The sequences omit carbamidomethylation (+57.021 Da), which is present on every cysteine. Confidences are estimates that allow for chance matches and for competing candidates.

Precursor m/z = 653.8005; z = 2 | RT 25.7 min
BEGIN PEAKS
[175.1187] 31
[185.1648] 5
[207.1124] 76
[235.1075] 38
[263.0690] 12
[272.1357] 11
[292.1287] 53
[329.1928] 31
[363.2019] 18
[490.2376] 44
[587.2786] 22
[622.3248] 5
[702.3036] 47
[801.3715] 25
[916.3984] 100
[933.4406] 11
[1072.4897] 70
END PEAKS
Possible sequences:
1. AYGVDVDEEPGR [99%]
Formula: C55H83N15O22 | Calculated monoisotopic mass: 1305.5837 Da | Matched intensity: 82% | Backbone bonds with an ion: 8 of 11 | Stretches of unproven order: A1-Y2, P10-G11
Peak annotations: 175.1187 = y1, 207.1124 = a2, 235.1075 = b2, 292.1287 = b3, 329.1928 = y3, 587.2786 = y5, 702.3036 = y6, 801.3715 = y7, 916.3984 = y8, 1072.4897 = y10

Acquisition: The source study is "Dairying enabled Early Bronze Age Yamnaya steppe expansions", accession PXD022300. The protease used was trypsin. For these measurements the instrument was Q Exactive HF.